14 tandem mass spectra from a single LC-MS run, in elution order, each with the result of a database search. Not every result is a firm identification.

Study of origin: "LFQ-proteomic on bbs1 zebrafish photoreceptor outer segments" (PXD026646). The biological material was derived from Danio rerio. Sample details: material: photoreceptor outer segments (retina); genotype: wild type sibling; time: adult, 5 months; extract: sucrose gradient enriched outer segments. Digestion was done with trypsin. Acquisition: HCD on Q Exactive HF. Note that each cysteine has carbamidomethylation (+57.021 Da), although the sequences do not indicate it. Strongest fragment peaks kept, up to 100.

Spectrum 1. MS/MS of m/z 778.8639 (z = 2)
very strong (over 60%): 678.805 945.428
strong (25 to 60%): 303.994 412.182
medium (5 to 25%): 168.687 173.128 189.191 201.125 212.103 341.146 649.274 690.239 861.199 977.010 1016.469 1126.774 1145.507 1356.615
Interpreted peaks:
y6: 649.274
y9: 945.428
y10: 1016.469
y11: 1145.507
y13: 1356.615
y13++: 678.805
b2: 201.125
a2: 173.128
int(PN): 212.103
int(PNE): 341.146
int(PNEA): 412.182
Proposed peptide: TVPNEAPQAN(deam)GNESK
Est. probability: 70%
Also possible: TVPNEAPQANGN(deam)ESK, 15%
Too few site-determining ions to place the modification firmly.

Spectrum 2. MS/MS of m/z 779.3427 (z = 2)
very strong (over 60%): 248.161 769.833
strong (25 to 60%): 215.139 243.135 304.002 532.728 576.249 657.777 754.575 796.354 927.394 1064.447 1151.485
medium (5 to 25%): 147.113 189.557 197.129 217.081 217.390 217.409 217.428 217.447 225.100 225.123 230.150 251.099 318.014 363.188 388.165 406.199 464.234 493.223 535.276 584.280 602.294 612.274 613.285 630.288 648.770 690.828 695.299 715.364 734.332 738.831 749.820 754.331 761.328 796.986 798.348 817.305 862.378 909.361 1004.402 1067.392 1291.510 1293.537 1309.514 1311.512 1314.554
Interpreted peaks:
y1: 147.113
y2: 248.161
y3: 363.188
y4: 464.234
y5: 535.276
y6: 695.299
y7: 796.354
y8: 927.394
y9: 1064.447
y9++: 532.728
y10: 1151.485
y10++: 576.249
y11: 1314.554
y11++: 657.777
b2: 243.135
b3: 406.199
b4: 493.223
b5: 630.288
b6: 761.328
b7: 862.378
b11: 1309.514
y2-H2O: 230.150
y11-H2O++: 648.770
b2-H2O: 225.123
b5-H2O: 612.274
b8-H2O: 1004.402
b11-H2O: 1291.510
a2: 215.139
a5: 602.294
precursor-H2O++: 769.833
int(TD): 217.081
int(SH): 225.100
int(YSH): 388.165
Proposed peptide: EIYSHMTCATDTK with an M+1 precursor
Est. probability: 99%
Share of listed intensity explained: 74%; Source protein: Guanine nucleotide-binding protein G(T) subunit alpha-2 isoform X1 (gnat2, A0AC58G638); Residues: 318-330; Protein's organism: Danio rerio

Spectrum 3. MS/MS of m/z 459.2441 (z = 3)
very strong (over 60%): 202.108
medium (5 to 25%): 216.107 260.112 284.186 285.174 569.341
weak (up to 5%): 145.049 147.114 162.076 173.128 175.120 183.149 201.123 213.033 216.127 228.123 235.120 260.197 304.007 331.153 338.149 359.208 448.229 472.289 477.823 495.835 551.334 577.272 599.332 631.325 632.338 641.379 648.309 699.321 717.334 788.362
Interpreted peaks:
y1: 175.120
y3: 359.208
y4: 472.289
y5: 569.341
y5++: 285.174
b2: 235.120
b4: 448.229
b5: 577.272
b6: 648.309
y5-H2O: 551.334
b3-H2O: 331.153
b4-NH3++: 216.107
b7-H2O: 717.334
b8-H2O: 788.362
Proposed peptide: HPNVEASAPISPR with an M+1 precursor
Est. probability: 99%
Share of listed intensity explained: 30%; Source protein: Cadherin-related family member 5 isoform X12 (cdhr5-rs, A0A8M9PHV2); Residues: 538-550; Protein's organism: Danio rerio

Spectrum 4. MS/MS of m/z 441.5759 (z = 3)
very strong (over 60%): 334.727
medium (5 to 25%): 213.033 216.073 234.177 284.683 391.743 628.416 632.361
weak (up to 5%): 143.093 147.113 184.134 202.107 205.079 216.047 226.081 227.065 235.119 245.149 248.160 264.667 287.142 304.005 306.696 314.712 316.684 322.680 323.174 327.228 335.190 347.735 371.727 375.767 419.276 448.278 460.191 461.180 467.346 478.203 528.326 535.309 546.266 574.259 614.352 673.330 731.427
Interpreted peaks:
y1: 147.113
y2: 248.160
y3: 335.190
y4: 448.278
y5: 535.309
y6: 632.361
y6++: 316.684
y7: 731.427
b4: 478.203
y6-H2O: 614.352
b2-H2O: 226.081
b2-NH3: 227.065
b4-H2O: 460.191
b4-NH3: 461.180
b5-NH3: 574.259
b5-H2O++: 287.142
b6-NH3: 673.330
Proposed peptide: QDPHIVPSISTK with an M+1 precursor
Est. probability: 99%
Share of listed intensity explained: 17%; Source protein: Cytochrome c oxidase subunit 5B, mitochondrial (cox5bb, A0AB13A3X0); Residues: 73-84; Protein's organism: Danio rerio

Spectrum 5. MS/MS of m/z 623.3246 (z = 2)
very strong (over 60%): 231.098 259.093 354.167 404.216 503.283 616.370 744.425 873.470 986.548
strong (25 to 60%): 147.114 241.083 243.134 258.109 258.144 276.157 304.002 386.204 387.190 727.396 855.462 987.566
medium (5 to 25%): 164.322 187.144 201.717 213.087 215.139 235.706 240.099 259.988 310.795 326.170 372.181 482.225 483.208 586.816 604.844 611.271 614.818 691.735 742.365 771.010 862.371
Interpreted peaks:
y1: 147.114
y2: 276.157
y3: 404.216
y4: 503.283
y5: 616.370
y6: 744.425
y7: 873.470
y8: 986.548
b2: 259.093
b3: 372.181
b6: 742.365
y2-H2O: 258.144
y3-H2O: 386.204
y3-NH3: 387.190
y6-NH3: 727.396
y7-H2O: 855.462
b2-H2O: 241.083
b3-H2O: 354.167
b4-H2O: 483.208
b5-H2O: 611.271
a2: 231.098
int(EL-CO): 215.139
int(EQ-H2O): 240.099
int(EL): 243.134
int(EQ): 258.109
Proposed peptide: EELEQLVQEK with an M+1 precursor
Est. probability: 99%
Share of listed intensity explained: 80%; Source protein: Dihydropyrimidinase-related protein 1 (crmp1, A0A8M2B701); Residues: 252-261; Protein's organism: Danio rerio

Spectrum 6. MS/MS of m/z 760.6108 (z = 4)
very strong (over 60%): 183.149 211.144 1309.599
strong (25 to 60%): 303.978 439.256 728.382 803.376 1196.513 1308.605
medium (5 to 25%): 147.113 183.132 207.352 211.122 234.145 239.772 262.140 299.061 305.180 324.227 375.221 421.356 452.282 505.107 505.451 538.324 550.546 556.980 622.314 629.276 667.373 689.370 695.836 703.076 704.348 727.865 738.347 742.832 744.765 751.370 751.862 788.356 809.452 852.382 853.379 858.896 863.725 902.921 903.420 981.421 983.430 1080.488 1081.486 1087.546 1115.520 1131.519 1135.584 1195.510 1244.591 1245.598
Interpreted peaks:
y1: 147.113
y15++: 803.376
y17++: 902.921
b2: 211.144
b3: 324.227
b4: 452.282
b7: 809.452
b9: 1087.546
y16-NH3++: 858.896
a2: 183.149
y17++ M+1: 903.420
Proposed peptide: IPLQPPYYDM(ox)AQSESTAFTDKPNSGHK with an M+1 precursor
Est. probability: 90%
Share of listed intensity explained: 32%; Source protein: Nectin 1b isoform X10 (nectin1b, A0AC58HTH8); Residues: 427-453; Protein's organism: Danio rerio

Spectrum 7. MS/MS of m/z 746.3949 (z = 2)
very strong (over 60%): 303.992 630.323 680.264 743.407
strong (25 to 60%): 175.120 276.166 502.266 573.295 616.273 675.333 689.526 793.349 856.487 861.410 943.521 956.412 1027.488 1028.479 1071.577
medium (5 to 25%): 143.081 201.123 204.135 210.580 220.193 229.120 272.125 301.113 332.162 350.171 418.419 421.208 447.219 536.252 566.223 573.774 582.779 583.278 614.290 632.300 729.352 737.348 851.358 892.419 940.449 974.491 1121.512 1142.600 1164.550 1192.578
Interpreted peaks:
y1: 175.120
y2: 276.166
y4: 502.266
y5: 573.295
y6: 630.323
y7: 743.407
y8: 856.487
y9: 943.521
y10: 1071.577
y11: 1142.600
b3: 350.171
b4: 421.208
b3-H2O: 332.162
Proposed peptide: VSYAQSLLGAPETR
Est. probability: 99%
Error: +1.6 ppm; Share of listed intensity explained: 39%; Source protein: Mitochondrial-processing peptidase subunit beta (uqcrc1, Q6PBH6); Residues: 30-43; Protein's organism: Danio rerio

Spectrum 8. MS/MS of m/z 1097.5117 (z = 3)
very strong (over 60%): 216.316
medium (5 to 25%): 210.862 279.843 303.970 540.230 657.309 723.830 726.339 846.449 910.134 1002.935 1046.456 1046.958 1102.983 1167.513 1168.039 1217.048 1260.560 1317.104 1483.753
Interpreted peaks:
y18++: 1002.935
y19++: 1046.456
y20++: 1102.983
y21++: 1167.513
y22++: 1217.048
y23++: 1260.560
y24++: 1317.104
b6: 657.309
y19++ M+1: 1046.958
Proposed peptide: VEGEEILSVEISPAEGAEAEM(ox)EEPQKTEDK with an M+1 precursor
Est. probability: 60%

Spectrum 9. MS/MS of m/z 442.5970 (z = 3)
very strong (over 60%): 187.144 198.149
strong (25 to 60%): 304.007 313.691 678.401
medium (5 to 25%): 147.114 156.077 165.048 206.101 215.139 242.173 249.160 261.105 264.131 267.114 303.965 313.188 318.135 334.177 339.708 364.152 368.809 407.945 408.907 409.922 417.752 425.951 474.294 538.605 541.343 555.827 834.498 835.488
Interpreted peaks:
y5: 541.343
y6: 678.401
y6++: 339.708
y8: 834.498
y8++: 417.752
y9++: 474.294
y10++: 555.827
b2: 215.139
a2: 187.144
int(YIG): 334.177
Proposed peptide: TLYIGVHVPLGR with an M+1 precursor
Est. probability: 90%
Share of listed intensity explained: 44%

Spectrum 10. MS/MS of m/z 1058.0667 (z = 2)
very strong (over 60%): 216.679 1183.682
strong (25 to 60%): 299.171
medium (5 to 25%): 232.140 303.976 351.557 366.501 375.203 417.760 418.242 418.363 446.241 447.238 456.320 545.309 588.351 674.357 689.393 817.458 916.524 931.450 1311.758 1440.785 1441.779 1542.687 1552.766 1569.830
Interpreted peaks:
y4: 418.242
y6: 588.351
y7: 689.393
y8: 817.458
y9: 916.524
y12: 1183.682
y13: 1311.758
y14: 1440.785
y15: 1569.830
b3: 299.171
b4: 446.241
b5: 545.309
b6: 674.357
b8: 931.450
int(VQF): 375.203
y14 M+1: 1441.779
Proposed peptide: AVQFVEEQPGLVQTGLGSVR with an M+1 precursor
Est. probability: 99%
Share of listed intensity explained: 66%; Source protein: MICOS complex subunit (apool, Q58EI3); Residues: 50-69; Protein's organism: Danio rerio

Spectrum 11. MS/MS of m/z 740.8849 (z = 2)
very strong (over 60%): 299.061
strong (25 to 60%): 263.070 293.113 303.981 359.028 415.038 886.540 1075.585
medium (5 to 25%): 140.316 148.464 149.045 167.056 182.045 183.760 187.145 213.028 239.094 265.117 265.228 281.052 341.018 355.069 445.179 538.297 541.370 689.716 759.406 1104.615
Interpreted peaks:
y5: 541.370
y8: 886.540
y10: 1104.615
b2: 263.070
b4-H2O: 445.179
Proposed peptide: DM(ox)ISMPTFPVVVK with an M+1 precursor
Est. probability: 90%
Share of listed intensity explained: 17%; Source protein: Synapsin-1 (syn2b, A0A0R4IJU5); Residues: 250-262; Protein's organism: Danio rerio

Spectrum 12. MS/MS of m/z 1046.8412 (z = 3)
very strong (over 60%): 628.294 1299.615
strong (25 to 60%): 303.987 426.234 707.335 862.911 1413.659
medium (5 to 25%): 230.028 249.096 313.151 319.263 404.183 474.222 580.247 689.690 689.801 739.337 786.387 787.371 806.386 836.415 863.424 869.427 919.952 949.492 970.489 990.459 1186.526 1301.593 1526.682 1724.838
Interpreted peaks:
y4: 474.222
y6: 628.294
y8: 869.427
y9: 970.489
y13: 1413.659
y13++: 707.335
y17++: 919.952
b6: 580.247
b11: 1186.526
b12: 1299.615
b15++: 806.386
b16: 1724.838
b16++: 862.911
y7-NH3: 739.337
b8-NH3++: 404.183
int(PTN): 313.151
int(NIPT): 426.234
Proposed peptide: AGEQGHPFTFNIPTNLPCSVTLQPGPDDK with an M+1 precursor
Est. probability: 90%
Share of listed intensity explained: 70%; Source protein: Arrestin 3a, retinal (X-arrestin) isoform X1 (arr3a, A0AC58GJK7); Residues: 173-201; Protein's organism: Danio rerio

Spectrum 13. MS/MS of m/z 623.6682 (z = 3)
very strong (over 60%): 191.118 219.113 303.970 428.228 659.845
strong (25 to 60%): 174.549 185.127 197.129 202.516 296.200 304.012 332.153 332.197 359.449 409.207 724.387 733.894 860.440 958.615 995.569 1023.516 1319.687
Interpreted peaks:
y7: 860.440
y11++: 659.845
b2: 219.113
b3: 332.197
y12-H2O++: 724.387
a2: 191.118
int(AL): 185.127
int(PV): 197.129
int(PVV): 296.200
Proposed peptide: FALAFPVVYHTYNGIR with an M+1 precursor
Est. probability: 90%
Share of listed intensity explained: 47%; Source protein: Succinate dehydrogenase cytochrome b560 subunit, mitochondrial (sdhc, B0S5Q2); Residues: 118-133; Protein's organism: Danio rerio

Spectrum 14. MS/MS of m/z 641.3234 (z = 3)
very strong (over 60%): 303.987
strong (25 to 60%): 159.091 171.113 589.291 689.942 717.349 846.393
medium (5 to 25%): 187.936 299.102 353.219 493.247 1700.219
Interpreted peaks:
y5: 589.291
y6: 717.349
y7: 846.393
b2: 171.113
b4-H2O: 353.219
immonium W: 159.091
Proposed peptide: VALSVAAEFWEQGDLER with an M+2 precursor
Est. probability: 90%
Share of listed intensity explained: 56%